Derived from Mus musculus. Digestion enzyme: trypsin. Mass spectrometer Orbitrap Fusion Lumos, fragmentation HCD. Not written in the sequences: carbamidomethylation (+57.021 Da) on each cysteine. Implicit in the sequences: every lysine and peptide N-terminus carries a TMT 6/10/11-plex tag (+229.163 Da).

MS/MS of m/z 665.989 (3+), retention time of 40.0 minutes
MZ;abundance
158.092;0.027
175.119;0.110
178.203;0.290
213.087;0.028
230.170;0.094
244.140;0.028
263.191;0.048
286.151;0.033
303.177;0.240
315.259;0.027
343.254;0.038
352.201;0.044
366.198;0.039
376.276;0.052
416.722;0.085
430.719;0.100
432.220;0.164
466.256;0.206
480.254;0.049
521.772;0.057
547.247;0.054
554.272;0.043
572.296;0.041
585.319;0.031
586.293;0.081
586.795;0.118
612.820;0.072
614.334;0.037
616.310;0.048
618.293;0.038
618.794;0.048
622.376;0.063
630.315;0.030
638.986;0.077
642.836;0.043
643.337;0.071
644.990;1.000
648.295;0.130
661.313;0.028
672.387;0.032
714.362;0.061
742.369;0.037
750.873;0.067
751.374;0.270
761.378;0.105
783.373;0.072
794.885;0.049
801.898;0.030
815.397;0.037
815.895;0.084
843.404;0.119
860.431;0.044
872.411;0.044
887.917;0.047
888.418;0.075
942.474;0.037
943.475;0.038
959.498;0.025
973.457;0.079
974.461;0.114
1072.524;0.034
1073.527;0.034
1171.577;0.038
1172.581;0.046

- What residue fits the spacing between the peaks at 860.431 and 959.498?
  Spacing 99.067 -> valine (V), residue mass 99.068.

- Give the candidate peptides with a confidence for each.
  DRTEEVM(+15.99)ELTDEQR
Estimated confidence: 99%

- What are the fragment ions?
  - y1-NH3, 158.092
- y1, 175.119
- intact tag, 230.170
- y2-NH3, 286.151
- y2, 303.177
- b4++, 366.198
- b5++, 430.719
- y3, 432.220
- b6++, 480.254
- y4, 547.247
- b3-NH3, 585.319
- b8++, 618.293
- b8++ M+1, 618.794
- y5, 648.295
- b4-NH3, 714.362
- y6, 761.378
- b5-NH3, 843.404
- b5, 860.431
- y7-H2O, 872.411
- b6-NH3, 942.474
- b6-NH3 M+1, 943.475
- b6, 959.498
- y8-CH4SO, 973.457
- y9-CH4SO, 1072.524
- y9-CH4SO M+1, 1073.527
- b8-CH4SO, 1171.577
- b8-CH4SO M+1, 1172.581

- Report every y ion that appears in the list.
  y1, y2, y3, y4, y5 and y6.

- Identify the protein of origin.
  Ubiquitin carboxyl-terminal hydrolase 47 (Usp47, Q8BY87), residues 1320 to 1333.